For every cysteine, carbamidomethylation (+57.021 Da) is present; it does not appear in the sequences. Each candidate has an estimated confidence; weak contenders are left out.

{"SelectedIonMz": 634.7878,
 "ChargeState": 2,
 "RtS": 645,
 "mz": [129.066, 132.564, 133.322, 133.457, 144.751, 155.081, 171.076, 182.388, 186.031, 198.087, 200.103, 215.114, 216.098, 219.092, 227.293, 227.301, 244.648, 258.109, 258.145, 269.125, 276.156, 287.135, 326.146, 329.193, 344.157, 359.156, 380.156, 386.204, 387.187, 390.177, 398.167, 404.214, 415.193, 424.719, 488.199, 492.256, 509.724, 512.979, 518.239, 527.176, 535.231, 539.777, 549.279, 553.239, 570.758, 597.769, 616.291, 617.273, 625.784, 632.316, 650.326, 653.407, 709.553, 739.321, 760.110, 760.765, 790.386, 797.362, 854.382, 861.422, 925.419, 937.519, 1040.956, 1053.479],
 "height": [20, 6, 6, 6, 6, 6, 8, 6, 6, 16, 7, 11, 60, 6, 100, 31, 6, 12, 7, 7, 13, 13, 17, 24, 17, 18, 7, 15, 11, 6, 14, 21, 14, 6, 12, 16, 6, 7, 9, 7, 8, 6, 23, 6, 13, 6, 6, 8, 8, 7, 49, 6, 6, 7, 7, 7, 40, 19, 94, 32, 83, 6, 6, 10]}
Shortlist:
  GASQAGM(ox)TGYGRP, confident, 99%
PTMs: oxidation on M7
Molecular formula: C51H81N17O19S
Calculated monoisotopic mass: 1267.5615 Da
Error: -0.4 ppm
Cleavages seen: 9 of 12
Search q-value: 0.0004
Protein: Transgelin (TAGLN, Q01995)
Residues: 184-196
Taxon: Homo sapiens
Measured neutral mass: 1267.561 Da
Cleavage: one end was not made by the enzyme
Order not shown by the fragments: G1-A2, G11-P13
Peaks accounted for: 129.07 b2, 198.09 b3-H2O, 200.10 internal QA, 216.10 b3, 269.13 internal ASQ-H2O, 287.14 internal ASQ, 326.15 b4-H2O, 329.19 y3, 344.16 b4, 390.18 y7-H2O 2+, 398.17 b5-NH3, 415.19 b5, 492.26 y4, 518.24 y10-H2O 2+, 549.28 y5, 570.76 y11 2+, 597.77 y12-NH3 2+, 625.78 parent-H2O 2+, 632.32 y6-H2O, 650.33 y6, 790.39 y8-CH4SO, 797.36 y7, 854.38 y8, 861.42 y9-CH4SO, 925.42 y9, 1053.48 y10

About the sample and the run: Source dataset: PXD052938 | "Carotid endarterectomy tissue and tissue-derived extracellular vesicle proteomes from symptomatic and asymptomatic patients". The analysed material came from Homo sapiens. Carotid endarterectomy specimens from symptomatic and asymptomatic patients were dissected into the maximally diseased plaque zone and adjacent marginal zones. Extracellular vesicles were isolated from each region and profiled by label-free proteomics alongside a subset of intact tissues. The aim is to see how the plaque vesicle proteome differs by symptom status and tissue region. Enzymatic digestion was performed using trypsin. Instrument: Orbitrap Exploris 480; fragmentation: HCD.